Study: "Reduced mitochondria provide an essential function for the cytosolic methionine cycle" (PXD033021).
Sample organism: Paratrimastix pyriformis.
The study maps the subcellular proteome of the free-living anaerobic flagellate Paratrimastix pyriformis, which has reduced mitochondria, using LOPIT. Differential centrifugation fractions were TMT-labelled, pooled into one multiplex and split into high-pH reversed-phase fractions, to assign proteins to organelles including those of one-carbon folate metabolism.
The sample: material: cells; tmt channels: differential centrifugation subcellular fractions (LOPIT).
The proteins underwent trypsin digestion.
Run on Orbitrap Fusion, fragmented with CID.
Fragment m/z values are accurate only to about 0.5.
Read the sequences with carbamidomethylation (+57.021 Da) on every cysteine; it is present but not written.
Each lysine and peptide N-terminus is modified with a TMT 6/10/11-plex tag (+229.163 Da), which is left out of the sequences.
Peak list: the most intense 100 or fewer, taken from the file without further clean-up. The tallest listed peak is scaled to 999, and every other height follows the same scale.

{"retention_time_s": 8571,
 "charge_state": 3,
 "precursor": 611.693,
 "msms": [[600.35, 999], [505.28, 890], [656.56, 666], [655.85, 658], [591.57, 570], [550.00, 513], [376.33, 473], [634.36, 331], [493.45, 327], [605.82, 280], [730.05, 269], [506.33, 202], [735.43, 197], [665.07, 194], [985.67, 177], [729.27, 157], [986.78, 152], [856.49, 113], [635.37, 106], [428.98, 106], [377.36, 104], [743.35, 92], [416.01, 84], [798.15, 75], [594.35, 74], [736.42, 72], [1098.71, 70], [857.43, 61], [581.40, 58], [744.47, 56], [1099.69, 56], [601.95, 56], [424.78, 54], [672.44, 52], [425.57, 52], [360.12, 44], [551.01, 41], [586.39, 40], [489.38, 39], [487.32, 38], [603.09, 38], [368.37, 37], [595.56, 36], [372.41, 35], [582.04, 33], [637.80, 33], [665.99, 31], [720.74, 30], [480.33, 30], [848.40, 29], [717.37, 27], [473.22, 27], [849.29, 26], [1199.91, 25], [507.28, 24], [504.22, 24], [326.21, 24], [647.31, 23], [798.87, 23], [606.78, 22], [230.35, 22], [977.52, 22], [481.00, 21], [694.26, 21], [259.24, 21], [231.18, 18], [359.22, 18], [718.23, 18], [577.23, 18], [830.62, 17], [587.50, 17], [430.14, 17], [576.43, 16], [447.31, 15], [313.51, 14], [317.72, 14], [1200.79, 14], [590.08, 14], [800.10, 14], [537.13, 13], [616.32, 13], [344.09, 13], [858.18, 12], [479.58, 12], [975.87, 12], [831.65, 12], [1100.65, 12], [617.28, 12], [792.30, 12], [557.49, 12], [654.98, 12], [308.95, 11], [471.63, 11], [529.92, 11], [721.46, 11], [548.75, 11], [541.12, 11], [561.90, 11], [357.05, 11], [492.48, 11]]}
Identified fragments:
- y(1) +K, 376.33
- y(2) +E, 505.28
- y(3) +E, 634.36
- y(4) +T, 735.43
- y(5) +L, 848.40
- y(5)^2, 424.78
- y(6) +E, 977.52
- y(6)^2, 489.38
- y(8)^2 +AI, 581.40
- b(4), 672.44
- b(5) +A, 743.35
- b(6) +I, 856.49
- b(6)^2, 428.98
- b(7) +E, 985.67
- b(7)^2, 493.45
- b(8) +L, 1098.71
- b(8)^2, 550.00
- b(9)^2 +T, 600.35
- b(10)^2 +E, 665.07
- b(11)^2 +E, 729.27
- y(2)-18, 487.32
- y(4)-18, 717.37
- b(9)-18^2, 591.57
- b(10)-18^2, 655.85
- p-18^3, 605.82
- y(1) 13C, 377.36
- y(2) 13C, 506.33
- y(3) 13C, 635.37
- y(4) 13C, 736.42
- b(5) 13C, 744.47
- b(6) 13C, 857.43
- b(8) 13C, 1099.69
Proposed sequence: TILDAIELTEEK, probability 99%
Modifications: only the fixed ones
Elemental formula: C76[13C]8H143N15[15N]2O27
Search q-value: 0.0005
Protein: Long chain acyl-CoA synthetase 7 (PAPYR_4193, A0ABQ8UP42)
Position in protein: 100-111
Protein's organism: Paratrimastix pyriformis
Termini: one end was not made by the enzyme
Order not shown by the fragments: T1-D4